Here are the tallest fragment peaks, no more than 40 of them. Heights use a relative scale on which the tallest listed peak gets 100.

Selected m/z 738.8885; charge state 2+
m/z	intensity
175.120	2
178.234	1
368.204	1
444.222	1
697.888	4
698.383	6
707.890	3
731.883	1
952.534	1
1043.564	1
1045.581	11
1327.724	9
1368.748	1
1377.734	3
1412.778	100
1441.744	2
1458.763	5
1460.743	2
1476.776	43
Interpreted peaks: [(175.12, "y1 +R"), (1045.58, "y10"), (444.22, "y4-NH3"), (368.20, "b3-CH4SO"), (952.53, "b9-CH4SO"), (1476.78, "precursor")]
Candidates, best first:
* QM(ox)RPGAFLVNTAR (prob. 60%)
* anything else (prob. 40%)
Observed mass: 1475.762 Da

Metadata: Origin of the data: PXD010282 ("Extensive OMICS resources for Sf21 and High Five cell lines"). Organisms in this study: Spodoptera frugiperda and Trichoplusia ni. Recorded for this sample: strain: High Five; material: cells; extract: tryptic peptides, high pH reversed-phase prefractionated; method: MaxQuant Andromeda peak list, HCD FTMS. The protein sample was treated with trypsin for digestion. Note that fragments of known charge are reported as if singly charged.